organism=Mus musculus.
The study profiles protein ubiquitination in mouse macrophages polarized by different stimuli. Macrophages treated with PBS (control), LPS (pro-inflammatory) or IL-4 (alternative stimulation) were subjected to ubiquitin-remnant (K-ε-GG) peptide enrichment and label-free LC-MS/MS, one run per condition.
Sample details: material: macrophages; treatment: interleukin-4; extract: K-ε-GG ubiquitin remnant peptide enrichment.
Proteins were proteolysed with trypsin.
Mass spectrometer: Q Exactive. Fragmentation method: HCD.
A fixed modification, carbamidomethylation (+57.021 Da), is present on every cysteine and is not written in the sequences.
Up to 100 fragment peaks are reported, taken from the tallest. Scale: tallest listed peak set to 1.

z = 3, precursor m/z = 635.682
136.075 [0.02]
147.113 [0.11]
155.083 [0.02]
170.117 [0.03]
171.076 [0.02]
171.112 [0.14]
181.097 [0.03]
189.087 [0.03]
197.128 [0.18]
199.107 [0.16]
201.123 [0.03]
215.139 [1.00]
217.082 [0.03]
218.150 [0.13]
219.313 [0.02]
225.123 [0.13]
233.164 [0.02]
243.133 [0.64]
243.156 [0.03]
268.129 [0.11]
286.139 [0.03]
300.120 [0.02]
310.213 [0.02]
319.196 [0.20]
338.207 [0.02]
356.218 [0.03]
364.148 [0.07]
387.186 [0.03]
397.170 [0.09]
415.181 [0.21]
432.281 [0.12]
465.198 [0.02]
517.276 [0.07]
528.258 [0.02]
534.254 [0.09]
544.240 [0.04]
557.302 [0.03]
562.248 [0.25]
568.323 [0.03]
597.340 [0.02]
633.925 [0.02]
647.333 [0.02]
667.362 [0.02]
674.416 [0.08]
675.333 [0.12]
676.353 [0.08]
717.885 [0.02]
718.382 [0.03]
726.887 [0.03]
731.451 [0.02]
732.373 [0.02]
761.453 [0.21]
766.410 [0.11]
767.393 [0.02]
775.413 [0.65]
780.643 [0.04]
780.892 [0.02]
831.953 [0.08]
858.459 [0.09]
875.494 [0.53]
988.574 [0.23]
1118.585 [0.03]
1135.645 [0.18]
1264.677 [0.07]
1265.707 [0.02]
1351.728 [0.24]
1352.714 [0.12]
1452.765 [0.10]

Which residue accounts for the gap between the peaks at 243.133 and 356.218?
The interval measures 113.085 and matches leucine or isoleucine (L/I), residue mass 113.084.

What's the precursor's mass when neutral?
It comes to 1904.024 Da, via (m/z − 1.00728) × 3.

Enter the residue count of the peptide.
16 residues.

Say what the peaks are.
ion	m/z
y1	147.11
y2	218.15
y3	319.20
y4	432.28
y5	674.42
y6	761.45
y7	875.49
y8	988.57
y9	1135.65
y9 2+	568.32
y10	1264.68
y11	1351.73
y12	1452.77
y12 2+	726.89
y13 2+	775.41
y13 3+	517.28
y14 2+	831.95
b2	243.13
b3	356.22
y2-NH3	201.12
y7-NH3	858.46
y11-H2O 2+	667.36
y12-H2O 2+	717.89
y12-NH3 2+	718.38
y13-H2O 2+	766.41
b2-H2O	225.12
b3-H2O	338.21
a2	215.14
int(TS-H2O)	171.08
int(PT-CO)	171.11
int(PT-H2O)	181.10
int(TS)	189.09
int(PT)	199.11
int(SE)	217.08
int(PTS-H2O)	268.13
int(PTS)	286.14
int(SEF)	364.15
int(PTSE)	415.18
int(TSEF)	465.20
int(INSK(gg))	557.30
int(PTSEF)	562.25
int(PTSEFI)	675.33

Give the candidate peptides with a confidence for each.
EIIPTSEFINSK(gg)LTAK [99%]